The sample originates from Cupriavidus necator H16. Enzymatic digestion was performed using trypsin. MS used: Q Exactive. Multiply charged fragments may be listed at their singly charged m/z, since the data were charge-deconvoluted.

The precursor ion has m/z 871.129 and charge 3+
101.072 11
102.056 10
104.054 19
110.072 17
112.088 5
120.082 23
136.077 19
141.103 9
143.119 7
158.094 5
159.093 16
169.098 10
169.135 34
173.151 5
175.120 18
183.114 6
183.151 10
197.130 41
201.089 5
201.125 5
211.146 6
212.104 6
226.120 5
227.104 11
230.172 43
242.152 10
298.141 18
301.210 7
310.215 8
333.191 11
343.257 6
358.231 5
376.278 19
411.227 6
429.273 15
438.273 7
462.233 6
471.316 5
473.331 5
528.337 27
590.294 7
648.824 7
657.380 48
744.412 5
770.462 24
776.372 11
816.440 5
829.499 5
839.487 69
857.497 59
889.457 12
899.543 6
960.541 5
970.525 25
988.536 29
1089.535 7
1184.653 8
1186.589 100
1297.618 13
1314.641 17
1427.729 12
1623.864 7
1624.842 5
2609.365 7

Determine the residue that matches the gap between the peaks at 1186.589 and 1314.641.
Delta = 128.052; match: glutamine (Q) (residue mass 128.059).

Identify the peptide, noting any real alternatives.
[TMT6plex]-AGAVELSMPVIQPAELWQETGR
Probability correct: 99%

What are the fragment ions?
- 101.07: imm. Q
- 102.06: imm. E
- 104.05: imm. M
- 112.09: imm. R-NH3
- 141.10: int. PA-CO
- 158.09: y1-NH3
- 159.09: imm. W
- 169.10: int. PA
- 169.14: int. PV-CO
- 175.12: y1
- 183.11: int. LS-H2O
- 197.13: int. PV
- 201.09: int. AE
- 201.13: int. LS
- 226.12: int. QP
- 230.17: tag ion
- 242.15: int. IQ
- 298.14: int. PAE
- 301.21: b1
- 310.22: int. PVI
- 333.19: y3
- 358.23: b2
- 411.23: int. PAEL
- 429.27: b3
- 438.27: int. PVIQ
- 462.23: y4
- 528.34: b4
- 590.29: y5
- 648.82: y11-H2O^2
- 657.38: b5
- 770.46: b6
- 776.37: y6
- 829.50: a7
- 839.49: b7-H2O
- 857.50: b7
- 889.46: y7
- 960.54: a8
- 970.53: b8-H2O
- 988.54: b8
- 1089.54: y9
- 1184.65: b10
- 1186.59: y10
- 1297.62: y11-NH3
- 1314.64: y11
- 1427.73: y12
- 1623.86: y14